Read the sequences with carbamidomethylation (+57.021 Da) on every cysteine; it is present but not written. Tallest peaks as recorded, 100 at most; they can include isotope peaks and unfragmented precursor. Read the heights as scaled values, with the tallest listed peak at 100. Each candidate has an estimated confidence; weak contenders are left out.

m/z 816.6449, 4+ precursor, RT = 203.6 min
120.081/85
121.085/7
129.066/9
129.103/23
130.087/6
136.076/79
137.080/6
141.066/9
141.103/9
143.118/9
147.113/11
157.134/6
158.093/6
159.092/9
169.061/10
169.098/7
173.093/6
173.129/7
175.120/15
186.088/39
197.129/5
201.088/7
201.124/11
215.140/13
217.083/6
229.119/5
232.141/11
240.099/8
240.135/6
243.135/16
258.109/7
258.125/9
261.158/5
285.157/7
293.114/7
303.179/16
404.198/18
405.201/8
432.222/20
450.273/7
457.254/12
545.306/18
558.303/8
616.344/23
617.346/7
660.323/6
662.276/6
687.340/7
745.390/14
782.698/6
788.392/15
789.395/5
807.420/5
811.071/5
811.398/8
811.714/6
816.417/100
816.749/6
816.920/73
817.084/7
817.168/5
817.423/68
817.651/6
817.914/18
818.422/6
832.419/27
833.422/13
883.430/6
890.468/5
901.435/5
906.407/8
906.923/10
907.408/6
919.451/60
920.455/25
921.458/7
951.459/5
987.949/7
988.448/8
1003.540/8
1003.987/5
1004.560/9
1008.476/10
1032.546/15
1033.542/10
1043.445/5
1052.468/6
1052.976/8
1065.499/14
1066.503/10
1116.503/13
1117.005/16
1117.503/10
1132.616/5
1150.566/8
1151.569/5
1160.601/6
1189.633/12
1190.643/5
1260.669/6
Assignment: ANVDDFPLCVHLVSDEYEQLSSEALEAGR
Posterior probability: 99%
Molecular formula: C140H215N37O51S
Monoisotopic mass: 3262.5088 Da
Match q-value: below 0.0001
Protein: Large ribosomal subunit protein uL16 (QM, Q95P53)
Protein positions: 41-69
Measured neutral mass: 3262.550 Da
Order not fixed by the main ion series: A1-N2, D4-F6, P7-Y17
Identified fragments: 120.081 is imm F | 121.085 is imm F+i | 129.066 is int(AG) | 136.076 is imm Y | 137.080 is imm Y+i | 158.093 is a2 | 169.061 is b2-NH3 | 173.093 is int(EA-CO) | 173.129 is int(LS-CO) | 175.120 is y1 | 186.088 is b2 | 201.088 is int(EA) | 201.124 is int(LS) | 215.140 is int(LE-CO) | 217.083 is int(SE) | 232.141 is y2 | 240.099 is int(EQ-H2O) | 243.135 is int(LE) | 258.109 is int(EQ) | 285.157 is b3 | 293.114 is int(EY) | 303.179 is y3 | 432.222 is y4 | 545.306 is y5 | 616.344 is y6 | 617.346 is y6+i | 662.276 is b6 | 745.390 is y7 | 832.419 is y8 | 833.422 is y8+i | 901.435 is y9-H2O | 919.451 is y9 | 920.455 is y9+i | 921.458 is y9+2i | 987.949 is b17²⁺ | 988.448 is b17²⁺+i | 1032.546 is y10 | 1033.542 is y10+i | 1052.468 is b18²⁺ | 1052.976 is b18²⁺+i | 1116.503 is b19²⁺ | 1117.005 is b19²⁺+i | 1117.503 is b19²⁺+2i | 1160.601 is y11

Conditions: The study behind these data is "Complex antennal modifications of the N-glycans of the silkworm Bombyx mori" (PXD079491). Sample origin: Bombyx mori. Sample details: extract: HILIC glycopeptide enrichment, trypsin in-solution digest. Peptides were produced with trypsin as the protease. Acquired on Q Exactive HF with HCD.